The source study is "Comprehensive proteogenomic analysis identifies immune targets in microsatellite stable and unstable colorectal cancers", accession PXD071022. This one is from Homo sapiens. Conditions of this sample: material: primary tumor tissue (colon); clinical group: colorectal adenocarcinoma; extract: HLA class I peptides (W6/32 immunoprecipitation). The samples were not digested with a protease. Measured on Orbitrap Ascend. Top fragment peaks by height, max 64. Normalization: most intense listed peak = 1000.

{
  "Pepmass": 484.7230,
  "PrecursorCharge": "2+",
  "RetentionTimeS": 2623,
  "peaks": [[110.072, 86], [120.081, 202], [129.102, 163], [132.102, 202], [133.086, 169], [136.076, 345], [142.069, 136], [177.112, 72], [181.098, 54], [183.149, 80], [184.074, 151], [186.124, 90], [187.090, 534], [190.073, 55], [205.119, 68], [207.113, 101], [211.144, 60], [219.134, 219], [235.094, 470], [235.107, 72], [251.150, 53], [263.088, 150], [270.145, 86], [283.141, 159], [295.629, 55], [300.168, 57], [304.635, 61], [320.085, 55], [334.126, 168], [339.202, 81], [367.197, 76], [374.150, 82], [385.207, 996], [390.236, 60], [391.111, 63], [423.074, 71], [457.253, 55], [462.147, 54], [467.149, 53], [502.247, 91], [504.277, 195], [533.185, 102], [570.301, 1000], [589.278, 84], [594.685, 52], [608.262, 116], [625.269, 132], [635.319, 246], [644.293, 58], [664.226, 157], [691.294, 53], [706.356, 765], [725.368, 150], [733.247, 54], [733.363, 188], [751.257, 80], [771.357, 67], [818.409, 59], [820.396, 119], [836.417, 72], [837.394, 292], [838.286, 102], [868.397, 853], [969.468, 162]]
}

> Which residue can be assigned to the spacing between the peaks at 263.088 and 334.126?
The residue mass of alanine (A) is 71.037, which matches the gap of 71.038.

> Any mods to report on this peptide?
No modification to report.

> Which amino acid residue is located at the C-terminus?
Valine, symbol V.

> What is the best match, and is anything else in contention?
1. MMAMNGKSV (prob. 99%)

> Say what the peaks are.
205.119 -> y2, 235.094 -> a2, 263.088 -> b2, 300.168 -> internal NGK, 334.126 -> b3, 374.150 -> b7-17^2, 390.236 -> y4, 504.277 -> y5, 635.319 -> y6, 706.356 -> y7, 837.394 -> y8

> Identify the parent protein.
Cold-inducible RNA-binding protein (CIRBP, Q14011), residues 64 to 72.

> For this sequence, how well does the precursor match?
Against the calculated m/z of 484.7217, the error is +2.6 ppm.

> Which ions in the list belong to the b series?
b2 and b3.

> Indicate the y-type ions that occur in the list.
y2, y4, y5, y6, y7 and y8.